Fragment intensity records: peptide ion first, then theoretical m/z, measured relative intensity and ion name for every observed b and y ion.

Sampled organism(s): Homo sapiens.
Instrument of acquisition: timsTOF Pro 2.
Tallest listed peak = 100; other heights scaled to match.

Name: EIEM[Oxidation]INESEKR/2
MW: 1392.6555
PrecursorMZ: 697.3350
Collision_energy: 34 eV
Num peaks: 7
303.21 67 y(2)+
372.18 83 b(3)+
648.33 61 y(5)+
762.37 73 y(6)+
875.46 100 y(7)+
962.41 31 b(8)+
1022.49 64 y(8)+

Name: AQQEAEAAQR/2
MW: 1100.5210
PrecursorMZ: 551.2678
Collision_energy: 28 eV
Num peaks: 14
303.18 44 y(2)+
328.16 31 b(3)+
374.21 42 y(3)+
445.25 20 y(4)+
457.20 31 b(4)+
528.24 23 b(5)+
574.29 26 y(5)+
645.33 100 y(6)+
657.28 4 b(6)+
728.32 23 b(7)+
774.37 66 y(7)+
799.36 27 b(8)+
902.43 64 y(8)+
927.42 11 b(9)+

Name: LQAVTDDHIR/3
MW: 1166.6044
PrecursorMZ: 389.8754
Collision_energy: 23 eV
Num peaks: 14
213.13 39 y(3)++
242.15 9 b(2)+
288.20 17 y(2)+
313.19 15 b(3)+
378.69 33 y(6)++
425.26 61 y(3)+
428.22 35 y(7)++
463.74 37 y(8)++
527.77 28 y(9)++
540.29 25 y(4)+
655.32 53 y(5)+
756.36 100 y(6)+
855.43 45 y(7)+
926.47 12 y(8)+

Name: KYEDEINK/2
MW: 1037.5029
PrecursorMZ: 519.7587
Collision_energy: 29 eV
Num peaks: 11
292.17 49 b(2)+
374.24 30 y(3)+
421.21 26 b(3)+
503.28 21 y(4)+
536.24 17 b(4)+
618.31 55 y(5)+
665.28 55 b(5)+
747.35 100 y(6)+
778.36 59 b(6)+
892.40 21 b(7)+
910.42 42 y(7)+

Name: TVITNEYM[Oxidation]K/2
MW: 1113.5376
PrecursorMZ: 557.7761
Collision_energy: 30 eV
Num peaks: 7
415.26 38 b(4)+
457.21 98 y(3)+
586.25 54 y(4)+
700.30 100 y(5)+
801.34 47 y(6)+
914.43 55 y(7)+
1013.50 60 y(8)+

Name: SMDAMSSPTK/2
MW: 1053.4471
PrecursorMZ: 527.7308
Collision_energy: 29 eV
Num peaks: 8
219.08 59 b(2)+
334.11 79 b(3)+
345.21 67 y(3)+
405.14 38 b(4)+
519.28 8 y(5)+
650.32 43 y(6)+
721.35 70 y(7)+
836.38 100 y(8)+

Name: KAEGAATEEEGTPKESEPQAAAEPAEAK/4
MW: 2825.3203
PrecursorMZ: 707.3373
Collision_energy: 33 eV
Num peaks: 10
515.28 83 y(5)+
537.24 77 b(11)++
715.36 49 y(7)+
758.37 40 b(8)+
786.40 37 y(8)+
857.44 85 y(9)+
872.90 88 b(17)++
985.45 100 b(19)++
985.49 32 y(10)+
1073.47 72 b(11)+